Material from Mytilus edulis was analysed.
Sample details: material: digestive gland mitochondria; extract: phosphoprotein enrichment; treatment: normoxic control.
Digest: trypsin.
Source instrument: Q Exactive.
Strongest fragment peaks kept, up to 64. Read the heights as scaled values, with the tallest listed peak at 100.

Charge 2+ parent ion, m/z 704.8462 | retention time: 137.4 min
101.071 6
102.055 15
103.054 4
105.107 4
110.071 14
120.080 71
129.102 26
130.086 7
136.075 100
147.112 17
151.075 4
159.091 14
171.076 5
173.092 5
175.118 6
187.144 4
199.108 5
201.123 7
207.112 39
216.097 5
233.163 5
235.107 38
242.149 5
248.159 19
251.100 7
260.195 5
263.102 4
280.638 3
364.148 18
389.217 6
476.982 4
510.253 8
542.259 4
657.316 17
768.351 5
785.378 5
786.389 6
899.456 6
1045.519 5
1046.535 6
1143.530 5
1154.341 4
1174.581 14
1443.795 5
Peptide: YAEFLQFFDTK 99%
Calculated monoisotopic mass: 1407.6711 Da | Precursor mass error: +4.8 ppm | Bonds covered: 7 of 10 | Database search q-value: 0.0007 | Protein match: EF-hand domain-containing protein (MEDL_57602, A0A8S3UHL9) | Order taken from the database: Y1-A2, F4-L5, F8-D9
Fragment matches: 136.075 [Imm-Y], 120.080 [Imm-F], 207.112 [a2], 235.107 [b2], 129.102 [y1-H2O], 248.159 [y2], 364.148 [b3], 657.316 [y5], 147.112 [y1], 102.055 [Imm-E], 1174.581 [y9], 510.253 [y4], 130.086 [y1-NH3], 101.071 [Imm-Q], 389.217 [internal FLQ], 1045.519 [y8], 768.351 [y6-NH3], 785.378 [y6], 242.149 [internal LQ], 263.102 [internal FD]